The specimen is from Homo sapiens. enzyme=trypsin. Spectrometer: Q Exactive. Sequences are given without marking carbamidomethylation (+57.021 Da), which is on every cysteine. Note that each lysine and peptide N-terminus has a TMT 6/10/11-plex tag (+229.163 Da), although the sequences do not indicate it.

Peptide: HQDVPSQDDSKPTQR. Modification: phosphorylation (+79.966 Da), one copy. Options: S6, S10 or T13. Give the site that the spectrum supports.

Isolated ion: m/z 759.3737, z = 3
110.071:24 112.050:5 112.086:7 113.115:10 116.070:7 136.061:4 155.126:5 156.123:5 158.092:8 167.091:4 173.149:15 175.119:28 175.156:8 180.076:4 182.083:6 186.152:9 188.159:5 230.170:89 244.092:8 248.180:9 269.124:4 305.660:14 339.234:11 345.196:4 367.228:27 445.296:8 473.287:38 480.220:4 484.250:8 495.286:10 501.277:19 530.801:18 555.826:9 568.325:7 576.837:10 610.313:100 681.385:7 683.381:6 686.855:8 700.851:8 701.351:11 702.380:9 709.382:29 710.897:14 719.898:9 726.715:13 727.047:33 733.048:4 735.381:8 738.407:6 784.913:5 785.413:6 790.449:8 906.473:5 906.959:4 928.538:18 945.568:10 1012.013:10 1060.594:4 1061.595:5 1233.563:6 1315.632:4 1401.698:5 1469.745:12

The assignment to S6 agrees with y6^2 at 473.287, y7^2 at 530.801 and y6 at 945.568, while the assignment to S10 does not. There is a fit between y6^2 at 473.287, y4 at 501.277 and y7^2 at 530.801 and S6, and none between y6^2 at 473.287, y4 at 501.277 and y7^2 at 530.801 and T13. The site is S6: HQDVPS(+79.97)QDDSKPTQR.

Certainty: 99%
Interpreted peaks:
110.071	imm. H
112.086	imm. R-17
158.092	y1-17
175.119	y1
230.170	intact tag
244.092	int QD
305.660	b3^2
339.234	a1
367.228	b1
445.296	int SK
473.287	y6^2
484.250	y4-17
495.286	b2
501.277	y4
530.801	y7^2
610.313	b3
681.385	a4
686.855	y10-98^2
709.382	b4
726.715	p-98^3
727.047	p-98^3 isotope
735.381	y11-98^2
784.913	y12-98^2
785.413	y12-98^2 isotope
928.538	y6-17
945.568	y6
1060.594	y7
1061.595	y7 isotope
1233.563	b9-98
1469.745	y11-98